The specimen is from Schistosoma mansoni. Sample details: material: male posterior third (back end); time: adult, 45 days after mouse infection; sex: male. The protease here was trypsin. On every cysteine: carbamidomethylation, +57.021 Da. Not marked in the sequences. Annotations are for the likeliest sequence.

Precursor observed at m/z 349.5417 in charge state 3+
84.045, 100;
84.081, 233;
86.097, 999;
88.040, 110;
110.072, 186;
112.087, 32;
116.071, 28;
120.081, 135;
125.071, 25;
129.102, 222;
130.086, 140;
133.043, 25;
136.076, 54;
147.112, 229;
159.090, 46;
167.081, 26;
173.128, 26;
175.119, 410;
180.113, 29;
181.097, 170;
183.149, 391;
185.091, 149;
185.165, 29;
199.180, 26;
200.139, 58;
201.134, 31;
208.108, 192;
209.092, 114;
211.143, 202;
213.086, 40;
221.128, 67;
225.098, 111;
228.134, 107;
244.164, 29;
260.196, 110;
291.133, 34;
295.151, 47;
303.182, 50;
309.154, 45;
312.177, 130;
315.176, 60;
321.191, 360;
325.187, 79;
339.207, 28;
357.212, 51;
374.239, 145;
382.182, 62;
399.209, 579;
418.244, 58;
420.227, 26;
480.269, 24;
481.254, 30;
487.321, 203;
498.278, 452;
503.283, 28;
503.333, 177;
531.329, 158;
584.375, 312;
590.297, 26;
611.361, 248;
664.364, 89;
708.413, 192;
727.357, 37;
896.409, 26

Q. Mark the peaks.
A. y1 = 175.119 | y2 = 312.177 | y3 = 399.209 | y4 = 498.278 | y5 = 611.361 | y6 = 708.413 | y2-17 = 295.151 | y3-17 = 382.182 | y4-18 = 480.269 | y4-17 = 481.254 | b2-18 = 208.108 | b2-17 = 209.092 | b3-18 = 321.191 | b4-18 = 418.244 | b5-18 = 531.329 | internal PL-28 = 183.149 | internal PL = 211.143 | internal SH = 225.098 | Imm-Q-17 = 84.045 | Imm-L/I = 86.097 | Imm-H = 110.072 | Imm-R-17 = 112.087

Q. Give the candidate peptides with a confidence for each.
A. QPLPLVSHR (confidence 0.99)

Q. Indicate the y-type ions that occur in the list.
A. y1, y2, y3, y4, y5 and y6.

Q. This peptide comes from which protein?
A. MICOS complex subunit MIC10 (c797_g1_i2, A0A146MGH5), residues 69 to 77 (shared; other genes: 1).